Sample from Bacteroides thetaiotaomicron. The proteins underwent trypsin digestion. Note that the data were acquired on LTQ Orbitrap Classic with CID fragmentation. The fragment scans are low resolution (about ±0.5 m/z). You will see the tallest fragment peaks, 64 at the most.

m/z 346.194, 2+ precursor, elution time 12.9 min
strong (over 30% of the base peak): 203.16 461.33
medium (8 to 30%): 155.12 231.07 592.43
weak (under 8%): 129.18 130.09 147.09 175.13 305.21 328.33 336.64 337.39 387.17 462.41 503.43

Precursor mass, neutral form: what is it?
The m/z less the proton mass (1.00728), all multiplied by 2, is 690.373 Da.

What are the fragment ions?
147.09 y1 +K, 305.21 y3 +AS, 461.33 y5 +GV, 592.43 y6 +M, 231.07 b2 +VM, 203.16 a2, 337.39 precursor-H2O++, 462.41 y5 M+1

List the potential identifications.
VMGVASK
Confidence: 99%